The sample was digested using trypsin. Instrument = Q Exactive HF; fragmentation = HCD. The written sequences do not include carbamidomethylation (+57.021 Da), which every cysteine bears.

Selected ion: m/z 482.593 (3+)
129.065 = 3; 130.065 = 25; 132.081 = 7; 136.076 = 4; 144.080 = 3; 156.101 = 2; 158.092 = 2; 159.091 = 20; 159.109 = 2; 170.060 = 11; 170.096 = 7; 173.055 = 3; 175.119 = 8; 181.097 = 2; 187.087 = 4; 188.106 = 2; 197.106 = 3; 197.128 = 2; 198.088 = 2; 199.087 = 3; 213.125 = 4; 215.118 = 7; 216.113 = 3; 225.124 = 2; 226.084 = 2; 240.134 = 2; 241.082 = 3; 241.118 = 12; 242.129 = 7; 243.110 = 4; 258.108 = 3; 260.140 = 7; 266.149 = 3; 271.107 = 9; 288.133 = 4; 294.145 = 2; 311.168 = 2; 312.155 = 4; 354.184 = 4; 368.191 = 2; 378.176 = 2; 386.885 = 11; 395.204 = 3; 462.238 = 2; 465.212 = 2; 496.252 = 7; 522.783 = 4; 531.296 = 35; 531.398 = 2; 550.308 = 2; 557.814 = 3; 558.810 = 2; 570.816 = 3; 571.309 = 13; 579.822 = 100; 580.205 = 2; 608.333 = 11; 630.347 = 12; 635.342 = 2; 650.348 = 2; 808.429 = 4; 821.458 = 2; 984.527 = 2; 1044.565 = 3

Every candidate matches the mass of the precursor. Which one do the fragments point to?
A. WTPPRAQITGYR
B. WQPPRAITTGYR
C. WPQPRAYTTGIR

Answer: A
Matched b and y ions: 8 for A, 4 for B and 2 for C.

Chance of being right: 99%
Ion assignments: 136.076 [imm. Y]; 158.092 [y1-NH3]; 159.091 [imm. W]; 175.119 [y1]; 260.140 [a2]; 288.133 [b2]; 378.176 [y3-NH3]; 386.885 [y10 3+]; 395.204 [y3]; 496.252 [y4]; 522.783 [y9-NH3 2+]; 531.296 [y9 2+]; 550.308 [int PPRAQ]; 570.816 [y10-H2O 2+]; 571.309 [y10-NH3 2+]; 579.822 [y10 2+]; 630.347 [y11 2+]; 808.429 [y7]; 1044.565 [y9-NH3]